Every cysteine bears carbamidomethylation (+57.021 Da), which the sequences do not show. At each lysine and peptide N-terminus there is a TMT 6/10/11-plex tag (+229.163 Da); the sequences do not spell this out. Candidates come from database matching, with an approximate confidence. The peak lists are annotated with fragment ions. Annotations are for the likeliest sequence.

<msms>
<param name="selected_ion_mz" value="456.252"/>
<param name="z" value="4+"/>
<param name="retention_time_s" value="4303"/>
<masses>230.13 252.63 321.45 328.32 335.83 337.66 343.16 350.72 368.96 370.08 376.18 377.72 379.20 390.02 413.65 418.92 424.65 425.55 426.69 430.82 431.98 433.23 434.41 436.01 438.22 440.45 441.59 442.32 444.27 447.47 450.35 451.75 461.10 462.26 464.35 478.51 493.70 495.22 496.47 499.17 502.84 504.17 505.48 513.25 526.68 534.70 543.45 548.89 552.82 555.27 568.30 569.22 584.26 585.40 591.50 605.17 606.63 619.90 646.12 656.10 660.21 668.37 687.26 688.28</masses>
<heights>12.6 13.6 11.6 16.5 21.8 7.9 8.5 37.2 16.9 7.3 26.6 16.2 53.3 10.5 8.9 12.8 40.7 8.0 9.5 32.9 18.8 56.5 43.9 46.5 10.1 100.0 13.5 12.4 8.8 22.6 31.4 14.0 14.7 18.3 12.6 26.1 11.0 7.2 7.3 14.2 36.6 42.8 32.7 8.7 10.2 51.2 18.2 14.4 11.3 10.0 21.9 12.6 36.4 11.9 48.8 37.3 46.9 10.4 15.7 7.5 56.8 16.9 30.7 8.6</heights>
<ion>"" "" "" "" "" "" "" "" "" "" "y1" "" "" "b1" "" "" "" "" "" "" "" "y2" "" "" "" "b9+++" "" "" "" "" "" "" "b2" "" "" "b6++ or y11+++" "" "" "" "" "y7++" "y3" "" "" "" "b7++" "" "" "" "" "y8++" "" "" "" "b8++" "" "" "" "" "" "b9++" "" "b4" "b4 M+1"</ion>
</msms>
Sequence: CAPEMHLIHAGK - 99%
PTMs: only the fixed ones
Matched intensity: 36%
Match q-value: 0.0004
Precursor neutral mass: 1820.979 Da

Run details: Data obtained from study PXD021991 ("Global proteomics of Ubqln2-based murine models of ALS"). Organisms in this study: Homo sapiens and Mus musculus. Sample details: material: hippocampus; tmt channels: Ubqln2 knockout and wild type littermates mixed; method: TMT10-plex SPS-MS3, Orbitrap Fusion; fraction: 9. Protein cleavage by trypsin. Precursor fragmentation: CID. Fragment m/z values are accurate only to about 0.5.